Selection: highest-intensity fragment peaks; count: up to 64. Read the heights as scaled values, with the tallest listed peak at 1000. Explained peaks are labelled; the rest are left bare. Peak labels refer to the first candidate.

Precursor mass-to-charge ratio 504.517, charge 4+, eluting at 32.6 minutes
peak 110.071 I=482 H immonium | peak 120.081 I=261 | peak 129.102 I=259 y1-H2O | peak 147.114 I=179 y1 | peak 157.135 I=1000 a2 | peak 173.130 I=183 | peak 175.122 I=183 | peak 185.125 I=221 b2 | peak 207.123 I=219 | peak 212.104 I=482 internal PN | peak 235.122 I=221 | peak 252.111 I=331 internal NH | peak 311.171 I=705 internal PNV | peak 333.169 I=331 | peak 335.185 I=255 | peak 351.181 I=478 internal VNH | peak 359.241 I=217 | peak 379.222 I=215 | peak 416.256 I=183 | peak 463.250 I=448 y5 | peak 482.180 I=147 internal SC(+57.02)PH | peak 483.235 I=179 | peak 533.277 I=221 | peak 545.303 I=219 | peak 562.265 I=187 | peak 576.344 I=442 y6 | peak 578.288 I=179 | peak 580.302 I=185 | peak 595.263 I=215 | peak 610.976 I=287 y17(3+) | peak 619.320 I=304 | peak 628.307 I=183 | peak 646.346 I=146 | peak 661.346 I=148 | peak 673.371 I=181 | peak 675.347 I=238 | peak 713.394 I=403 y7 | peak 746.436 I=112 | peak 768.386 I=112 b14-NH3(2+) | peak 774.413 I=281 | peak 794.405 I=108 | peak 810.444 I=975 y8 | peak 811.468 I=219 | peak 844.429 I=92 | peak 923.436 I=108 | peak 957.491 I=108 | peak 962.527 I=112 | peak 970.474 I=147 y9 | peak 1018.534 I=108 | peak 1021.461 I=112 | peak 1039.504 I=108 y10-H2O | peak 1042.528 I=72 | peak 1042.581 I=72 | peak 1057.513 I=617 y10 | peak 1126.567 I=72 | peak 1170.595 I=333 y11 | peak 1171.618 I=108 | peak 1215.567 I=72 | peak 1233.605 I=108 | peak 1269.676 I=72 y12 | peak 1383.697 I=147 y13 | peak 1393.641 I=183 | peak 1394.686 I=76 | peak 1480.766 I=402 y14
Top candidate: ALVNHPNVISC(+57.02)PHLGASTK
Estimated probability: 0.99
Also possible: none in contention
PTMs: carbamidomethylation on C11
Formula: C87H143N27O26S
Explained intensity: 56%
Bonds covered: 12 of 18

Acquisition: The analysed material came from Cyprinus carpio. Sample conditions: material: skin mucus; treatment: non-exposed control; group: non-exposed control. Proteolysis: trypsin. Note that the instrument was TripleTOF 5600.